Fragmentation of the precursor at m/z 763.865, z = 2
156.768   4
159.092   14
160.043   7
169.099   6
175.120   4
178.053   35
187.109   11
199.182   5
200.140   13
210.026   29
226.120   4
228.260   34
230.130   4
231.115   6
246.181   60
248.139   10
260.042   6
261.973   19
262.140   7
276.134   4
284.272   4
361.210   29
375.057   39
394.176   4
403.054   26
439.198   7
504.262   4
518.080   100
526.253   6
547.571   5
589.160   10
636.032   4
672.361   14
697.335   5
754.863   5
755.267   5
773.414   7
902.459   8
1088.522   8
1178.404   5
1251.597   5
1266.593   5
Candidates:
1. QFYWETPAIEDK (high)
Mods: none
Formula: C72H99N15O22
Explained intensity: 16%
Cleavages seen: 7 of 11
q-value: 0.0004
Order taken from the database: Q1-F2, P7-A8, I9-E10, D11-K12
Annotation:
- 159.092: Imm-W
- 248.139: a2
- 262.140: y2
- 276.134: b2
- 439.198: b3
- 504.262: y4
- 672.361: y6
- 754.863: precursor-H2O++
- 773.414: y7
- 902.459: y8
- 1088.522: y9
- 1251.597: y10

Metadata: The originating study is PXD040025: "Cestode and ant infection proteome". Material from Temnothorax nylanderi was analysed. The digesting enzyme was trypsin. Fragmentation was carried out by HCD, with Q Exactive HF as the instrument.